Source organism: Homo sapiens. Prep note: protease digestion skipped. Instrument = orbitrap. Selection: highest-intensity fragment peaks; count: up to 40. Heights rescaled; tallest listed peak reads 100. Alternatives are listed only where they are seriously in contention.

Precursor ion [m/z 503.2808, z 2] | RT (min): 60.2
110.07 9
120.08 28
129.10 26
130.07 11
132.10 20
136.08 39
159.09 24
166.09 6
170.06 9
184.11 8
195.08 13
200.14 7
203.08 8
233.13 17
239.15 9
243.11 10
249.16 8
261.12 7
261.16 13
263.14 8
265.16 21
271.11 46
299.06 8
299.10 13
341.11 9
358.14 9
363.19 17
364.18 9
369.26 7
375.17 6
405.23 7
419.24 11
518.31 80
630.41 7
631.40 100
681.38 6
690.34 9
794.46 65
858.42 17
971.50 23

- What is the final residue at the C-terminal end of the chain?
  Leucine or isoleucine (L/I).

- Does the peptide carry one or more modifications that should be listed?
  No reportable modification.

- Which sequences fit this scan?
  NPYIVRMI [confident, 99%]

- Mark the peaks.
  132.10 y1, 136.08 imm. Y, 184.11 a2, 195.08 b2-NH3, 233.13 internal PY-CO, 261.12 internal PY, 263.14 y2, 358.14 b3-NH3, 369.26 internal IVR, 375.17 b3, 419.24 y3, 518.31 y4, 631.40 y5, 794.46 y6

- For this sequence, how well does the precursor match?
  Error -0.7 ppm vs. calculated m/z 503.2811.

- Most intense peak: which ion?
  At m/z 631.40 the ion is y5, which denotes the last 5 residues (IVRMI), charge 1+.

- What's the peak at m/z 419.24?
  Peak m/z 419.24 -> y3: the last 3 residues (RMI), charge 1+.

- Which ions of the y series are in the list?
  y1, y2, y3, y4, y5 and y6.